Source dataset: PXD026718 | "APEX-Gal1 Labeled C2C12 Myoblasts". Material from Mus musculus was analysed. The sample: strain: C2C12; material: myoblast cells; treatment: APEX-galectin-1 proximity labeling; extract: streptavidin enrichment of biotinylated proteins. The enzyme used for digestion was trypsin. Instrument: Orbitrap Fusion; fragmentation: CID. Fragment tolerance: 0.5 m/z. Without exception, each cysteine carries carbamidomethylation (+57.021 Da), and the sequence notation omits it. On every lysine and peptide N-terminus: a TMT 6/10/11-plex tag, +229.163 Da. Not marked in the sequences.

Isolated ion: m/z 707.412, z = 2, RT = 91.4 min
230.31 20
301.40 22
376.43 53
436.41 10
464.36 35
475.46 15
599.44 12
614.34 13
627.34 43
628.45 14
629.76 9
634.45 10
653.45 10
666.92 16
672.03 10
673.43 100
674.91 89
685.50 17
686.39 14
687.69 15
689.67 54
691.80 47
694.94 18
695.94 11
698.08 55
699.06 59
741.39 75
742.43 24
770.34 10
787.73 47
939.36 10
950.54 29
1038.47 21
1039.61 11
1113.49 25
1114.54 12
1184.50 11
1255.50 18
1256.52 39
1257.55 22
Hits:
1. AYYNPTVK (0.99)
Chemical formula: C61[13C]8H106N12[15N]2O17 | Calculated monoisotopic mass: 1412.8069 Da | Share of listed intensity explained: 54% | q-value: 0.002 | Protein match: Disintegrin and metalloproteinase domain-containing protein 17 (Adam17, Q9Z0F8) | Location: 368-375 | Observed mass: 1412.809 Da | Order not shown by the fragments: P5-T6
Fragment ions:
230.31 20 unknown
301.40 22 b1
376.43 53 y1
436.41 10 a2
464.36 35 b2
475.46 15 y2
599.44 12 a3
614.34 13 unknown
627.34 43 b3
628.45 14 b3 isotope
629.76 9 unknown
634.45 10 unknown
653.45 10 unknown
666.92 16 unknown
672.03 10 unknown
673.43 100 y4
674.91 89 unknown
685.50 17 unknown
686.39 14 unknown
687.69 15 unknown
689.67 54 unknown
691.80 47 unknown
694.94 18 unknown
695.94 11 unknown
698.08 55 precursor-H2O²⁺
699.06 59 unknown
741.39 75 b4
742.43 24 b4 isotope
770.34 10 unknown
787.73 47 y5
939.36 10 b6
950.54 29 y6
1038.47 21 b7
1039.61 11 b7 isotope
1113.49 25 y7
1114.54 12 y7 isotope
1184.50 11 unknown
1255.50 18 unknown
1256.52 39 unknown
1257.55 22 unknown